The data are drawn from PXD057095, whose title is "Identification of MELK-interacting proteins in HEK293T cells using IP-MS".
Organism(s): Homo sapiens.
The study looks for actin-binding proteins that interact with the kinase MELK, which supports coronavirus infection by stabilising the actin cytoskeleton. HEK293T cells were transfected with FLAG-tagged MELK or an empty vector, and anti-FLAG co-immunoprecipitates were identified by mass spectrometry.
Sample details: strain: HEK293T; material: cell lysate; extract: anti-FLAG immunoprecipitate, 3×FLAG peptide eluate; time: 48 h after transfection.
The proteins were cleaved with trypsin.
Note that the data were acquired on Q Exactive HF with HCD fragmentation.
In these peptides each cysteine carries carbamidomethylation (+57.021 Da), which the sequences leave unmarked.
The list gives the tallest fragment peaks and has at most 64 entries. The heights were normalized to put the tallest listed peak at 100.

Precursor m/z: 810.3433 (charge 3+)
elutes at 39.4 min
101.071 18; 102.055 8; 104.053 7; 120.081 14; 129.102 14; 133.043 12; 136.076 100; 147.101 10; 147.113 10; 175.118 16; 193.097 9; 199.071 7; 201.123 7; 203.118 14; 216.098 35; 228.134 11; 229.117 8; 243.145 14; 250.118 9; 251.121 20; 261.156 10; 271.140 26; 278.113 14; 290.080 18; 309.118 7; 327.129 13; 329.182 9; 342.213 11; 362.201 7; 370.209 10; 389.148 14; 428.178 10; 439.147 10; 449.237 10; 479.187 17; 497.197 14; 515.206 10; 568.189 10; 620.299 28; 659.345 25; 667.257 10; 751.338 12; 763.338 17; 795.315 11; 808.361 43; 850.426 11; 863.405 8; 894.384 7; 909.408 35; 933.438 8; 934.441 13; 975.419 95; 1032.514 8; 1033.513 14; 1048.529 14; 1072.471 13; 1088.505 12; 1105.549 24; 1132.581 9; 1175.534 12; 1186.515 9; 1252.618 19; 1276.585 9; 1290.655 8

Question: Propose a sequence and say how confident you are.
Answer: FMCEVQVEGYNYTGMGNSTNK, 99%

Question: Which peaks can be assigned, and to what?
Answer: 101.07 Q immonium, 102.06 E immonium, 104.05 M immonium, 120.08 F immonium, 129.10 y1-H2O, 133.04 C(cam) immonium, 136.08 Y immonium, 147.11 y1, 243.15 y2-H2O, 251.12 a2, 261.16 y2, 362.20 y3, 389.15 internal CEV, 439.15 b3, 449.24 y4, 568.19 b4, 620.30 y6, 667.26 b5, 751.34 y7, 795.32 b6, 808.36 y8, 894.38 b7, 909.41 y9, 1072.47 y10, 1186.52 y11

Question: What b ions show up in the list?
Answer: b3, b4, b5, b6 and b7.